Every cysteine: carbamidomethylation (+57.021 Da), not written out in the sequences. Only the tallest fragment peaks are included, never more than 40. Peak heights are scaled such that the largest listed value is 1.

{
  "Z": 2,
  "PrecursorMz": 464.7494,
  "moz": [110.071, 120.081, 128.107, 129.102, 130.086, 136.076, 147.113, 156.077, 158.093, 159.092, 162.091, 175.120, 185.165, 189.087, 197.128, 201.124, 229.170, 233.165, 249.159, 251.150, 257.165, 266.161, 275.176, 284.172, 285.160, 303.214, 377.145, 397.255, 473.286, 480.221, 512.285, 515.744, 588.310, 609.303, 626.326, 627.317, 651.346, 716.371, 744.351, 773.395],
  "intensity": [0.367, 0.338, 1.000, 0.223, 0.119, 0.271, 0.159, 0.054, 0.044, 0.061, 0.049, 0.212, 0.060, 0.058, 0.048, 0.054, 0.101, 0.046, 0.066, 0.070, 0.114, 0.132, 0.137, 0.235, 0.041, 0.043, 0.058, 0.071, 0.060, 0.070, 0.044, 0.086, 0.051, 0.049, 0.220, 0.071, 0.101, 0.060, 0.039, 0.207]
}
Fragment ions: 147.113 = y1 +K, 284.172 = y2 +H, 397.255 = y3 +I, 512.285 = y4 +D, 626.326 = y5 +N, 773.395 = y6 +F, 129.102 = y1-H2O, 130.086 = y1-NH3, 266.161 = y2-H2O, 609.303 = y5-NH3, 285.160 = b2-H2O, 627.317 = b5-H2O, 128.107 = a1, 275.176 = a2, 251.150 = int IH, 377.145 = int FND, 480.221 = int NDIH, 110.071 = imm(H), 120.081 = imm(F)
Candidates, best first:
  [+42.0106]-LFNDIHK (prob. 85%)
PTMs: acetylation on the N-terminus; Theoretical neutral mass: 927.4814 Da; Precursor mass error: +3.0 ppm; Explained intensity: 68%; Species: Homo sapiens; Observed mass: 927.484 Da; Order not shown by the fragments: none

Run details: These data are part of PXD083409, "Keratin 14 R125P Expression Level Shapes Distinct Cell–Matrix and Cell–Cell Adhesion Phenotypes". The material is from Homo sapiens. The study asks how the expression level of the dominant keratin 14 R125P mutation, which causes epidermolysis bullosa simplex, reshapes the adhesome and matrisome. Integrin adhesion complexes were isolated from isogenic human keratinocyte lines expressing defined ratios of wild-type and mutant K14 and quantified by label-free spectral-count proteomics. Proteins were digested with trypsin. Data were collected on Q Exactive HF.